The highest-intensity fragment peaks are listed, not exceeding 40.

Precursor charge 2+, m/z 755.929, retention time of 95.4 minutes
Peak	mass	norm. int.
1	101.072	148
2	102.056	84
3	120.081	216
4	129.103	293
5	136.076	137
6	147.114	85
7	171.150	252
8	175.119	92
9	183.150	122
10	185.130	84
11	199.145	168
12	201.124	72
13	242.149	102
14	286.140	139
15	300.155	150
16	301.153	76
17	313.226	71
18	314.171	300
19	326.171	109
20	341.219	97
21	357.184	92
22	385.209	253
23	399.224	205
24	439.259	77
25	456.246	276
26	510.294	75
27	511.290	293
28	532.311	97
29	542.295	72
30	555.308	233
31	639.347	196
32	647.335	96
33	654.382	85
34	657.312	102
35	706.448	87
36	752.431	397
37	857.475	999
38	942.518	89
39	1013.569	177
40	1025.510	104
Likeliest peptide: VVDALGVPIDGKGALS 99%
Modified residues: none
Formula: C67H115N17O22
Bond coverage: 8 of 15
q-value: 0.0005
Peptide ends: one end was not made by the enzyme
Order not fixed by the main ion series: P8-I9, G11-S16
Matched peaks:
- a2, 171.150
- internal-AL, 185.130
- b2, 199.145
- y2-H2O, 201.124
- internal-ALG, 242.149
- internal-VDA, 286.140
- internal-DAL, 300.155
- internal-DGK, 301.153
- b3, 314.171
- internal-PID, 326.171
- internal-ALGV, 341.219
- b4, 385.209
- internal-VDAL, 399.224
- internal-PIDGK, 511.290
- y6, 532.311
- b6, 555.308
- y7, 647.335
- b7, 654.382
- y9, 857.475
- y11, 1013.569

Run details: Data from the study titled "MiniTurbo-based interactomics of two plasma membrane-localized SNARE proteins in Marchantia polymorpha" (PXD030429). Taxon: Marchantia polymorpha. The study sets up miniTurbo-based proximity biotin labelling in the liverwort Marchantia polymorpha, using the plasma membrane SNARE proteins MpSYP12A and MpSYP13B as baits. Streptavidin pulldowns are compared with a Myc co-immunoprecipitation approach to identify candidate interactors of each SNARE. The protein sample was treated with trypsin for digestion. The measurements used Q Exactive as the mass spectrometer and HCD for fragmentation.